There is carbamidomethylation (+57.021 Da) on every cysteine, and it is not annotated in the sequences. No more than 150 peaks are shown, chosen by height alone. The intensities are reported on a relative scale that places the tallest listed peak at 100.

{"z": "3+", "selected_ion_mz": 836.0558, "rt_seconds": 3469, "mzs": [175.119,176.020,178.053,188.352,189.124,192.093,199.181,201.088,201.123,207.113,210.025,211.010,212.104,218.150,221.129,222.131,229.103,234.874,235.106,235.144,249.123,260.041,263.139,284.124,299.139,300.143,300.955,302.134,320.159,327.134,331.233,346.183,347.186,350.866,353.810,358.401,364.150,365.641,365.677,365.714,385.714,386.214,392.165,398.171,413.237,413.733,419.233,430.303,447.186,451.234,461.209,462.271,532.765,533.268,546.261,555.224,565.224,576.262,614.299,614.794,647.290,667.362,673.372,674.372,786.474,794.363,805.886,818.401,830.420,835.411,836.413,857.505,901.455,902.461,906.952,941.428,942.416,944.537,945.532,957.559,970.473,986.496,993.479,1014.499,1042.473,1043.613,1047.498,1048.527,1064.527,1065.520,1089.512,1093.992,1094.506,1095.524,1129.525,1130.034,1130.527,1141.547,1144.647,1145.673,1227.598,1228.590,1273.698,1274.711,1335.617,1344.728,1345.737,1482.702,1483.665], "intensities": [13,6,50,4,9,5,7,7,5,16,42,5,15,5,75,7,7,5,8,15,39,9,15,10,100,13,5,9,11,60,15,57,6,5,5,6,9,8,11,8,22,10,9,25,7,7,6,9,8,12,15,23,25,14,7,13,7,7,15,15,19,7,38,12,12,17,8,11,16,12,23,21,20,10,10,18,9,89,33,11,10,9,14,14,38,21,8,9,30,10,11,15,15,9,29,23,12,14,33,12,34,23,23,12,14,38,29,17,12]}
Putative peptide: TFACSETVKFGHVTFFWN[Deamidated]GNR
Match confidence: 98%
Modified residues: deamidation on N18; Molecular formula: C115H160N30O32S; Calculated mass: 2505.1536 Da; Backbone bonds with an ion: 15 of 20; Neutral mass: 2505.146 Da
Identified fragments: 221.129 is a2, 346.183 is y3, 249.123 is b2, 1042.473 is y8, 1129.525 is y19^2+, 1130.034 is y19^2+ isotope, 647.290 is y5, 941.428 is y7, 1482.702 is y12, 794.363 is y6, 614.794 is b11^2+, 461.209 is y4, 1093.992 is y18^2+, 1335.617 is y11, 1141.547 is y9, 175.119 is y1, 1130.527 is y19^2+ 2nd isotope, 320.159 is b3, 970.473 is y16^2+, 805.886 is y13^2+, 222.131 is a2 isotope, 347.186 is y3 isotope

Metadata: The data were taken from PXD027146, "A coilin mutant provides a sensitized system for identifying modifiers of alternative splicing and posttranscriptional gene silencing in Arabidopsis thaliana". This sample is of Arabidopsis thaliana origin. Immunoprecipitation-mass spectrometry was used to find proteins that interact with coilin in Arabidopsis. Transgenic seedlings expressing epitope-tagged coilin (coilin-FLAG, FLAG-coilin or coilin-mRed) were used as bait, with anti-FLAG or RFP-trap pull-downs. Sample details: strain: Col-0; material: seedlings; time: 2 weeks old. Peptides were produced with trypsin as the protease. Run on Q Exactive, fragmented with HCD.